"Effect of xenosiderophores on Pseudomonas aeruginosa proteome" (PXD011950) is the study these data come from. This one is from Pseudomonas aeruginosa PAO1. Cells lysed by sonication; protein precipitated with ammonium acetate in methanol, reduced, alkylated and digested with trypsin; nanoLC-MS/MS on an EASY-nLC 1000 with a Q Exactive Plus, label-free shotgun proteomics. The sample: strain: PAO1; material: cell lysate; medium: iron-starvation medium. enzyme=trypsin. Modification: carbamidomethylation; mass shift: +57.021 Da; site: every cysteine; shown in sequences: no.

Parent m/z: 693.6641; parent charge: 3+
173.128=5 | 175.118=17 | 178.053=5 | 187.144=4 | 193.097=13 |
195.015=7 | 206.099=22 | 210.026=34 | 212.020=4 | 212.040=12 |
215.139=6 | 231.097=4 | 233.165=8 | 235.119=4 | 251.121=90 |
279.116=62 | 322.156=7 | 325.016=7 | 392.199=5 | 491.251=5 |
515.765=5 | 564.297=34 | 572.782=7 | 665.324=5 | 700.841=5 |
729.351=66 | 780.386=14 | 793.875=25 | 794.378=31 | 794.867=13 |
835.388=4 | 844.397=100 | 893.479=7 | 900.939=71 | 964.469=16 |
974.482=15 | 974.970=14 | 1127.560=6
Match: MFITEGAANYPSMTAYRR
Estimated probability: 99%
Alternative assignments: nothing close
Modifications: none | Theoretical neutral mass: 2077.9714 Da | Precursor error: -0.4 ppm | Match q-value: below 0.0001 | Protein: Ketol-acid reductoisomerase (NADP(+)) (ilvC, Q9HVA2) | Protein positions: 289-306 | Neutral mass: 2077.970 Da
What each peak is:
173.128=5 = ? | 175.118=17 = y1 | 178.053=5 = ? | 187.144=4 = int IT-28 | 193.097=13 = ? |
195.015=7 = ? | 206.099=22 = ? | 210.026=34 = ? | 212.020=4 = ? | 212.040=12 = ? |
215.139=6 = int IT | 231.097=4 = int TE | 233.165=8 = ? | 235.119=4 = ? | 251.121=90 = a2 |
279.116=62 = b2 | 322.156=7 = ? | 325.016=7 = ? | 392.199=5 = b3 | 491.251=5 = y8^2 |
515.765=5 = ? | 564.297=34 = ? | 572.782=7 = y9^2 | 665.324=5 = y11^2 | 700.841=5 = y12^2 |
729.351=66 = y13^2 | 780.386=14 = y6-17 | 793.875=25 = y14^2 | 794.378=31 = y14^2 iso1 | 794.867=13 = ? |
835.388=4 = y15-18^2 | 844.397=100 = y15^2 | 893.479=7 = ? | 900.939=71 = y16^2 | 964.469=16 = y8-17 |
974.482=15 = y17^2 | 974.970=14 = ? | 1127.560=6 = ?